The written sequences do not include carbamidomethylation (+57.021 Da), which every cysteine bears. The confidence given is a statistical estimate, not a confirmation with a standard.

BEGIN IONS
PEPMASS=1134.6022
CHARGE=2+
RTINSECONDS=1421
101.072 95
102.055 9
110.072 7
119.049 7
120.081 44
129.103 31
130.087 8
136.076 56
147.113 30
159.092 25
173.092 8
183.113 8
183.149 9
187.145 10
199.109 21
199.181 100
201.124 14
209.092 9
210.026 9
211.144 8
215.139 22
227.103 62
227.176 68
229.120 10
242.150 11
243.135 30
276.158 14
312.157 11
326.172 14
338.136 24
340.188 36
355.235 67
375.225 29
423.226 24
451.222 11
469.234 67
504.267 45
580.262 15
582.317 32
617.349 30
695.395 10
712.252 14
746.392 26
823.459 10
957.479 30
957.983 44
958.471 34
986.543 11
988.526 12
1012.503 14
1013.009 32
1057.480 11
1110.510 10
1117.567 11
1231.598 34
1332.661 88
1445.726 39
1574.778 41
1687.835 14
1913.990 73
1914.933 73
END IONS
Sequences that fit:
1. IIQPEIEITNEELEIEVEK (0.99)
Modifications: none
Elemental formula: C100H166N22O37
Calculated mass: 2267.1784 Da
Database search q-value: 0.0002
Residues whose order the peaks leave open: P4-E5, E12-L13
Peaks accounted for:
ion	m/z
a2	199.181
Imm-Q	101.072
y11	1332.661
y16	1913.990
b2	227.176
b3	355.235
PEIE internal	469.234
PE internal	227.103
y4	504.267
y16++ M+1	957.983
y13	1574.778
y12	1445.726
PEI internal	340.188
y10	1231.598
PEIEI internal	582.317
y17-NH3++	1013.009
y1-H2O	129.103
y1	147.113
y5	617.349
EI internal	243.135
y16++	957.479
y3	375.225
y6	746.392
IT internal	215.139
PE-CO internal	199.109
y17-H2O++	1012.503
y14	1687.835
y2	276.158
EV-CO internal	201.124
y8	988.526
y9	1117.567
IQ internal	242.150
EV internal	229.120
IT-CO internal	187.145
b7	823.459
PE-H2O internal	209.092
Imm-E	102.055
y1-NH3	130.087

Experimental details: Organism of origin: Plasmodium falciparum 3D7. Recorded for this sample: strain: 3D7; material: gametocytes; extract: acid-extracted histones, in-gel digest. Digestion: trypsin. Instrument: Q Exactive Plus.